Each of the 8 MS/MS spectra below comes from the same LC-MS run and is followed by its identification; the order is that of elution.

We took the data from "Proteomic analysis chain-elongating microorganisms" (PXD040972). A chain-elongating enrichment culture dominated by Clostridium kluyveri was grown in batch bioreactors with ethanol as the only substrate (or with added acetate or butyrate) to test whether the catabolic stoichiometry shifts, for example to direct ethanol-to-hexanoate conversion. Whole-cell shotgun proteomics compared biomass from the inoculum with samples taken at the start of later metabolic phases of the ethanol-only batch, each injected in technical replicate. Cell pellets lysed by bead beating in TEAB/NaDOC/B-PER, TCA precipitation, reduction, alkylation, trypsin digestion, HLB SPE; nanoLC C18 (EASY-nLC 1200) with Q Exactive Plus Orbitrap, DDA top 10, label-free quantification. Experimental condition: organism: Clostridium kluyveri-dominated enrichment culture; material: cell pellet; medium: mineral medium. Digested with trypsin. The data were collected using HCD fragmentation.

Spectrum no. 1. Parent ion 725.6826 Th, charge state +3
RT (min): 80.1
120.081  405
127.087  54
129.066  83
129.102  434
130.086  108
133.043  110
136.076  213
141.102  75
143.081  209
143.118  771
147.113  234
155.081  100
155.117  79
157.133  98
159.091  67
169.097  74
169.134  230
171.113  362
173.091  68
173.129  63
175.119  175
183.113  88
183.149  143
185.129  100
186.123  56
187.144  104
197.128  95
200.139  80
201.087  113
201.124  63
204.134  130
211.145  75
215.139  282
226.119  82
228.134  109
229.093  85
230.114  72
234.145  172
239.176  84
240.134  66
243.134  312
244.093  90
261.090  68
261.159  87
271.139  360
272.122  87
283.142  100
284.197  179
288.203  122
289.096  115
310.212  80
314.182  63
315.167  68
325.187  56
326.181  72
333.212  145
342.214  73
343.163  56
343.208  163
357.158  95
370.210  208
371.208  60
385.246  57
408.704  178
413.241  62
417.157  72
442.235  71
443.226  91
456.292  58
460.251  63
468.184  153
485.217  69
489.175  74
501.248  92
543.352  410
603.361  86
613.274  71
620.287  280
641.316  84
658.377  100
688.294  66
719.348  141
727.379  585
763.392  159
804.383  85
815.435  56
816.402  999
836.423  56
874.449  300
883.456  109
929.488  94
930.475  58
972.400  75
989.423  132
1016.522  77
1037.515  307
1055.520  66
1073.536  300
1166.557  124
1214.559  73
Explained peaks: 147.11 = y1 +K, 204.13 = y2 +G, 460.25 = y4 +QQ, 620.29 = y5 +C[Carbamidomethyl], 719.35 = y6 +V, 816.40 = y7 +P, 408.70 = y7++, 929.49 = y8 +L, 1016.52 = y9 +S, 1073.54 = y10 +G, 143.08 = b2 +AA, 271.14 = b3 +Q, 370.21 = b4 +V, 501.25 = b5 +M, 989.42 = b9, 129.10 = y1-H2O, 130.09 = y1-NH3, 186.12 = y2-H2O, 314.18 = y3-H2O, 315.17 = y3-NH3, 443.23 = y4-NH3, 1055.52 = y10-H2O, 972.40 = b9-NH3, 342.21 = a4, 310.21 = internal LPV, 357.16 = internal PVC[Carbamidomethyl], 417.16 = internal C[Carbamidomethyl]QQ, 485.22 = internal PVC[Carbamidomethyl]Q, 489.18 = internal MENN, 613.27 = internal PVC[Carbamidomethyl]QQ, 133.04 = immonium C(cam)
Peptide: AAQVMMENNIGSLPVC[Carbamidomethyl]QQGK - high
Modifications: carbamidomethylation on C16 | Bonds covered: 14 of 19 | Order not shown by the fragments: M6-N9

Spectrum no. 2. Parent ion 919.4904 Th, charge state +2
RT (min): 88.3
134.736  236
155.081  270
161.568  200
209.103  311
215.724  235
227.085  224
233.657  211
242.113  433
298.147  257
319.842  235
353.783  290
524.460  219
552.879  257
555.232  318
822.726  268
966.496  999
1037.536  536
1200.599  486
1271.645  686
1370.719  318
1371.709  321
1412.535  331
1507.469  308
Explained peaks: 966.50 = y8, 1037.54 = y9 +A, 1200.60 = y10 +Y, 1271.65 = y11 +A, 1370.72 = y12 +V, 155.08 = b2 +GP, 242.11 = b3 +S
Peptide: GPSLIVAYAPC[Carbamidomethyl]INHGLR - fairly high
Modifications: carbamidomethylation on C11 | Bonds covered: 7 of 16 | Order not shown by the fragments: G1-P2, P10-R17

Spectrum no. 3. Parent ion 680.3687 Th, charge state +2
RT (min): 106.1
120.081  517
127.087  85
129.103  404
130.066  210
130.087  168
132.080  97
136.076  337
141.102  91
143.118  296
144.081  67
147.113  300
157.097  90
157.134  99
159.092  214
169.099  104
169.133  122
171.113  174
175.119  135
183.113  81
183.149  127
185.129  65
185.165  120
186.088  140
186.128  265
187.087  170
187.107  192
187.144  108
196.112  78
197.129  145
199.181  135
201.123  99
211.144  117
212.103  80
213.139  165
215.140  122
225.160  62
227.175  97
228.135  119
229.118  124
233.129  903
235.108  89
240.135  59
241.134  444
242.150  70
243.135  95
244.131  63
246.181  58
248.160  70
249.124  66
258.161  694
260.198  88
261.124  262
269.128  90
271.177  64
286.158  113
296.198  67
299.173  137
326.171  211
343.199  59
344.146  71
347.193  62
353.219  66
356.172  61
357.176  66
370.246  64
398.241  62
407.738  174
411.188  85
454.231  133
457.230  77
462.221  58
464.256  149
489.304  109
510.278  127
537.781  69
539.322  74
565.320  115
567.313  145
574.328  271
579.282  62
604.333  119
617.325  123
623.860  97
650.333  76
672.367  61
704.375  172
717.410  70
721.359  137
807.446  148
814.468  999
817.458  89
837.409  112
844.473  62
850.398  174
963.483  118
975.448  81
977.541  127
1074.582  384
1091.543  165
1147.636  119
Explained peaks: 147.11 = y1 +K, 248.16 = y2 +T, 489.30 = y4 +QL, 604.33 = y5 +D, 717.41 = y6 +L, 814.47 = y7 +P, 407.74 = y7++, 977.54 = y8 +Y, 1074.58 = y9 +P, 286.16 = b2 +WV, 129.10 = y1-H2O, 130.09 = y1-NH3, 258.16 = a2, 326.17 = internal PLD, 343.20 = internal QLT, 357.18 = internal LDQ, 454.23 = internal PLDQ, 567.31 = internal PLDQL, 136.08 = immonium Y, 159.09 = immonium W
Peptide: WVPYPLDQLTK - high
Modifications: none | Bonds covered: 8 of 10 | Order not shown by the fragments: W1-V2, Q8-L9

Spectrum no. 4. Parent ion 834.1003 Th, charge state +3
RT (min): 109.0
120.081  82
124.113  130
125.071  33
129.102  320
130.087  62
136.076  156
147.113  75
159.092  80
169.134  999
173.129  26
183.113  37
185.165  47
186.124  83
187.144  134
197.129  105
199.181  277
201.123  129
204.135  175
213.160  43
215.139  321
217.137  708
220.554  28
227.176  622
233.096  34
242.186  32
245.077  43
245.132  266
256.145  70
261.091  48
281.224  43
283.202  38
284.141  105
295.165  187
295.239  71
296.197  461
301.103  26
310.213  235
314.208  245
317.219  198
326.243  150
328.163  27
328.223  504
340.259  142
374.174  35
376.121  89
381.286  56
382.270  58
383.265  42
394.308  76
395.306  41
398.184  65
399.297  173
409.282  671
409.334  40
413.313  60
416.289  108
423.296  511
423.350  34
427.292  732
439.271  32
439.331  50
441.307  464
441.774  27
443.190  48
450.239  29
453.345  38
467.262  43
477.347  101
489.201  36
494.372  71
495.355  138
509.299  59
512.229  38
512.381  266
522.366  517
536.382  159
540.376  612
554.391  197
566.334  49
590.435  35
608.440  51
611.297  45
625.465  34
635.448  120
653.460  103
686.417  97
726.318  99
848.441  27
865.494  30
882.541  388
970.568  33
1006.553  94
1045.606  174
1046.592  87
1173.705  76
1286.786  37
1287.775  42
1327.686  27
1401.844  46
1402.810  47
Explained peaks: 147.11 = y1 +K, 204.14 = y2 +G, 317.22 = y3 +L, 416.29 = y4 +V, 686.42 = y7 +GNV, 882.54 = y9 +PV, 441.77 = y9++, 1045.61 = y10 +Y, 1173.71 = y11 +K, 1286.79 = y12 +I, 1006.55 = y18++, 245.13 = b2 +LM, 374.17 = b3 +E, 489.20 = b4 +D, 129.10 = y1-H2O, 130.09 = y1-NH3, 186.12 = y2-H2O, 217.14 = a2, 136.08 = immonium Y, 159.09 = immonium W
Peptide: LMEDPWNNVDIKYPVGNVVLGK - high
Modifications: none | Bonds covered: 12 of 21 | Order not shown by the fragments: L1-M2, P5-D10, P14-V15, G16-V18

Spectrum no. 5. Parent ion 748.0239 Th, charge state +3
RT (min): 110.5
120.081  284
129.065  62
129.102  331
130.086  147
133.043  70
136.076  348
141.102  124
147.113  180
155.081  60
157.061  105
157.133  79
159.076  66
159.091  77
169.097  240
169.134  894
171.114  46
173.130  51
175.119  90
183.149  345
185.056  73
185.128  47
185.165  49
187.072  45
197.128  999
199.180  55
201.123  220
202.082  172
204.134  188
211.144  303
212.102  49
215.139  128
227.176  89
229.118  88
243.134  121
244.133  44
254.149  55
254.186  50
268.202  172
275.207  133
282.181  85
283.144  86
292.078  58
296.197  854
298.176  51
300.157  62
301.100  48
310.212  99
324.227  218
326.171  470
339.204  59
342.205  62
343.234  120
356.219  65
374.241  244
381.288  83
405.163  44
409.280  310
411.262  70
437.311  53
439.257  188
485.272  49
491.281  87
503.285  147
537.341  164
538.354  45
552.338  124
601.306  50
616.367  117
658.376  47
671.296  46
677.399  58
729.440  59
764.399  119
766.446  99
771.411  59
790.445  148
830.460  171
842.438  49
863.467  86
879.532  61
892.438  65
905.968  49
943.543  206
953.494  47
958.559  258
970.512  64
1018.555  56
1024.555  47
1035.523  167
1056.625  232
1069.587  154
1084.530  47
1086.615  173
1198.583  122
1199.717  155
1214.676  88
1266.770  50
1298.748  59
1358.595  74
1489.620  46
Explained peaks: 147.11 = y1 +K, 275.21 = y2 +K, 491.28 = y4 +TD, 764.40 = y6 +C[Carbamidomethyl]I, 863.47 = y7 +V, 1035.52 = y9 +GD, 1198.58 = y10 +Y, 1358.60 = y11 +C[Carbamidomethyl], 1489.62 = y12 +M, 202.08 = b2 +SN, 129.10 = y1-H2O, 130.09 = y1-NH3, 671.30 = y11-NH3++, 185.06 = b2-NH3, 133.04 = immonium C(cam), 136.08 = immonium Y
Peptide: SNPVEILMC[Carbamidomethyl]YGDVC[Carbamidomethyl]ITDKK - fairly high
Modifications: carbamidomethylation on C9 and carbamidomethylation on C14 | Bonds covered: 10 of 18 | Order not shown by the fragments: S1-N2, P3-L7, G11-D12, C14-I15, T16-D17

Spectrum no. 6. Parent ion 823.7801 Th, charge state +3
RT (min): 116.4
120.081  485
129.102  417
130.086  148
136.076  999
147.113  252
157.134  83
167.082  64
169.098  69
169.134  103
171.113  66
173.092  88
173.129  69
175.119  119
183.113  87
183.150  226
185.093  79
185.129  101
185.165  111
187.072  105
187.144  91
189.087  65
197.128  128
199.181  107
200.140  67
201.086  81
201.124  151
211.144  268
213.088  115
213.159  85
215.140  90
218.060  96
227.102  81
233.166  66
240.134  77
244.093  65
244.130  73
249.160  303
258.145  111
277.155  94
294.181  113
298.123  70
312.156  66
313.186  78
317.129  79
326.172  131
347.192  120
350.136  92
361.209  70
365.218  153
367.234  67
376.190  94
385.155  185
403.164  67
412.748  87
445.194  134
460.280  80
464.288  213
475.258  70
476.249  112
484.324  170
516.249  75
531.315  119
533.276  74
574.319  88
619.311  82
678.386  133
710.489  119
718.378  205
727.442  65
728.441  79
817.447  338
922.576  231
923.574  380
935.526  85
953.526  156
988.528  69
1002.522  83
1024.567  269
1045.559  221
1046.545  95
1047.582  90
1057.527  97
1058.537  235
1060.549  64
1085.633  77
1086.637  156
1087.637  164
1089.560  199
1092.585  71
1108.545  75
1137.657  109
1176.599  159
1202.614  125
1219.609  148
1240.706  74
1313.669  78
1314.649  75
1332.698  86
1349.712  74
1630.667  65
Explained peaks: 147.11 = y1 +K, 361.21 = y3 +VD, 460.28 = y4 +V, 531.32 = y5 +A, 727.44 = y7 +PV, 412.75 = y8++ +P, 953.53 = y9 +E, 1024.57 = y10 +A, 1137.66 = y11 +L, 244.13 = b2 +DK, 619.31 = b5 +FDI, 718.38 = b6 +V, 817.45 = b7 +V, 1219.61 = b11, 1332.70 = b12 +I, 129.10 = y1-H2O, 130.09 = y1-NH3, 935.53 = y9-H2O, 227.10 = b2-NH3, 1046.55 = b20-NH3++, 294.18 = internal PPV, 365.22 = internal PPVA, 367.23 = internal PVAV, 376.19 = internal FDI, 403.16 = internal PSMS, 464.29 = internal PPVAV, 475.26 = internal FDIV, 516.25 = internal PSMSI, 120.08 = immonium F
Peptide: DKFDIVVPSMSILAEPPVAVVDK - high
Modifications: none | Bonds covered: 14 of 22 | Order not shown by the fragments: D1-K2, F3-I5, P8-S11, P17-V18, V21-D22

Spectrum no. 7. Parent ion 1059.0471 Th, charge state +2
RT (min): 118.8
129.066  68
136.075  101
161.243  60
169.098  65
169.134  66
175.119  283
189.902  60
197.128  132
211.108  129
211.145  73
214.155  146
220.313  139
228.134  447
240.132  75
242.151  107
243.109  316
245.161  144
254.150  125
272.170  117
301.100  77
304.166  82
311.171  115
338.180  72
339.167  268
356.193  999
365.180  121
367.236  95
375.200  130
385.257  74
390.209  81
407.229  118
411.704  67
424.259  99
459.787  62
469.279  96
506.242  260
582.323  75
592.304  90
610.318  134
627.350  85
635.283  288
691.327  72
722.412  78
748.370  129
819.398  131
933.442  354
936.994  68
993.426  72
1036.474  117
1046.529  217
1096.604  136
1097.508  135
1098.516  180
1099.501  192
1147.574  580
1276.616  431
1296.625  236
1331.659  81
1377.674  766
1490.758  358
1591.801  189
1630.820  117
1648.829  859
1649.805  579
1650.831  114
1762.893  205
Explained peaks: 175.12 = y1 +R, 304.17 = y2 +E, 375.20 = y3 +A, 506.24 = y4 +M, 635.28 = y5 +E, 748.37 = y6 +I, 819.40 = y7 +A, 933.44 = y8 +N, 1046.53 = y9 +L, 1147.57 = y10 +T, 1276.62 = y11 +E, 1377.67 = y12 +T, 1490.76 = y13 +L, 1591.80 = y14 +T, 1648.83 = y15 +G, 228.13 = b2 +LN, 356.19 = b3 +Q, 469.28 = b4 +I, 627.35 = b6 +GT, 1630.82 = y15-H2O, 211.11 = b2-NH3, 338.18 = b3-H2O, 339.17 = b3-NH3, 610.32 = b6-NH3, 722.41 = b7-H2O, 214.16 = internal QI-CO, 242.15 = internal QI, 243.11 = internal NQ
Peptide: LNQIGTLTETLNAIEMAER - high
Modifications: none | Bonds covered: 17 of 18 | Order not shown by the fragments: L1-N2

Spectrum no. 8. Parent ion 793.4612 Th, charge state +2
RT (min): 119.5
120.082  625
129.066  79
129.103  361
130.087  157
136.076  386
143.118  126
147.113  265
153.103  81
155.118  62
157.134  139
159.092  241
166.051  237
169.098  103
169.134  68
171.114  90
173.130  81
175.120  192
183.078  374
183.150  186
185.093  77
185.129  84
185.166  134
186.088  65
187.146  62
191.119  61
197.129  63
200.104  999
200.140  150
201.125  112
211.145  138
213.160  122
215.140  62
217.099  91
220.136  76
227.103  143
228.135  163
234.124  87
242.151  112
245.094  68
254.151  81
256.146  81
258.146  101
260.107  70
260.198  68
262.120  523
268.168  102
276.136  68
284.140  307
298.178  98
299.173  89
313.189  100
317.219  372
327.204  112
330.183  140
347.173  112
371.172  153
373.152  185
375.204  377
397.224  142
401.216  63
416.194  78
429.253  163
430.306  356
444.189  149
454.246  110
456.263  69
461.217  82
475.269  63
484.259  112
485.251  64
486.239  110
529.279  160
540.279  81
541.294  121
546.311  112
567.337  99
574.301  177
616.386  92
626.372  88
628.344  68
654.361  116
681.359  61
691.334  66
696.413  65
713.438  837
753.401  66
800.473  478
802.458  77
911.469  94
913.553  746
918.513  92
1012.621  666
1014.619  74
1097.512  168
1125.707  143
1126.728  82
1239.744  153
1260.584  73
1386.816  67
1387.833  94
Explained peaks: 147.11 = y1 +K, 260.20 = y2 +L, 317.22 = y3 +G, 430.31 = y4 +L, 616.39 = y5 +W, 713.44 = y6 +P, 800.47 = y7 +S, 913.55 = y8 +L, 1012.62 = y9 +V, 1125.71 = y10 +L, 1239.74 = y11 +N, 1386.82 = y12 +F, 200.10 = b2 +AQ, 347.17 = b3 +F, 461.22 = b4 +N, 574.30 = b5 +L, 129.10 = y1-H2O, 130.09 = y1-NH3, 696.41 = y6-NH3, 183.08 = b2-NH3, 444.19 = b4-NH3, 143.12 = internal LG-CO, 171.11 = internal LG, 173.13 = internal LS-CO, 185.09 = internal SP, 185.17 = internal LV-CO, 200.14 = internal NL-CO, 201.13 = internal LS, 213.16 = internal LV, 228.14 = internal NL, 234.12 = internal FN-CO, 256.15 = internal PW-CO, 262.12 = internal FN, 276.14 = internal QF, 284.14 = internal PW, 298.18 = internal LSP, 327.20 = internal NLV, 371.17 = internal SPW, 375.20 = internal FNL, 397.22 = internal PWL, 454.25 = internal PWLG, 484.26 = internal LSPW, 120.08 = immonium F, 159.09 = immonium W
Peptide: AQFNLVLSPWLGLK - high
Modifications: none | Bonds covered: 12 of 13 | Order not shown by the fragments: A1-Q2